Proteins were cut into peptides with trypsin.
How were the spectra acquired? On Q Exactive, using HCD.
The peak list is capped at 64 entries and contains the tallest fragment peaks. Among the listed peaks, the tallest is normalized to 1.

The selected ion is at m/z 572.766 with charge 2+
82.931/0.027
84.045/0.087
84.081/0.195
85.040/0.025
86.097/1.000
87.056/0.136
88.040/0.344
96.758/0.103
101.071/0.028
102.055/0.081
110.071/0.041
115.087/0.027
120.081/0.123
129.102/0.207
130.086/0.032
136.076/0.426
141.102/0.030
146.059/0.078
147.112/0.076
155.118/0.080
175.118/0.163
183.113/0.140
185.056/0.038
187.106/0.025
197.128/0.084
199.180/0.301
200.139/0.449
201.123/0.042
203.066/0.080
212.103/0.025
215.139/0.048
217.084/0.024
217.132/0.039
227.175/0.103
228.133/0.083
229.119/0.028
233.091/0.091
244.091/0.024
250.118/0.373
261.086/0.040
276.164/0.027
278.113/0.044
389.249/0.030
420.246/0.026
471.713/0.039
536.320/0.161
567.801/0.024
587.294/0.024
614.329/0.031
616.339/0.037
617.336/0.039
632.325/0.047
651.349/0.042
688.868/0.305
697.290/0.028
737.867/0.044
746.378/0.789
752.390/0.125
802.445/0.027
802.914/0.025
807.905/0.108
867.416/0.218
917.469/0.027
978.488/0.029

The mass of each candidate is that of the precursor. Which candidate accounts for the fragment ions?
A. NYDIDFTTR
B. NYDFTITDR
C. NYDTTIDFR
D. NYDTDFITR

D
Looking at matched b and y ions, we get 5 for A, 4 for B, 5 for C and 8 for D.

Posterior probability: 99%
Identified fragments: 175.118 y1, 276.164 y2, 389.249 y3, 536.320 y4, 651.349 y5, 752.390 y6, 867.416 y7, 278.113 b2, 261.086 b2-17, 87.056 a1, 250.118 a2, 86.097 L/I immonium, 88.040 D immonium, 120.081 F immonium, 136.076 Y immonium